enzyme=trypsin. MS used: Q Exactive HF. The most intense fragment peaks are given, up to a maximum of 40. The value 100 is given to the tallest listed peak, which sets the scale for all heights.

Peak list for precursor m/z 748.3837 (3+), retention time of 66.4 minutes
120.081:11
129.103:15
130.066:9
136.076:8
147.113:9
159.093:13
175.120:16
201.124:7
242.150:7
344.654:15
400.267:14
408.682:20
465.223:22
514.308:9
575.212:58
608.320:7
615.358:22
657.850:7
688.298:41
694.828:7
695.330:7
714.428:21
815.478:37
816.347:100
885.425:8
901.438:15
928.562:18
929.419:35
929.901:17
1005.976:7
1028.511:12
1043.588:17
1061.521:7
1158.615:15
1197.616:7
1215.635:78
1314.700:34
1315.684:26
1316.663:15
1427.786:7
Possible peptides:
#1 M[+15.9949]TAGTN[-17.0265]IQIVGDDLTVTNPKR [leaning, 65%]
Observed mass: 2242.129 Da
Assignments:
175.12: y1+
201.12: int TV
242.15: int IQ
400.27: y3+
514.31: y4+
575.21: b6+
608.32: y11++
615.36: y5+
657.85: y12++
688.30: b7+
714.43: y6+
815.48: y7+
816.35: b8+
928.56: y8+
1028.51: b10+
1043.59: y9+
1158.62: y10+
1197.62: y11-H2O+
1215.64: y11+
1314.70: y12+
1427.79: y13+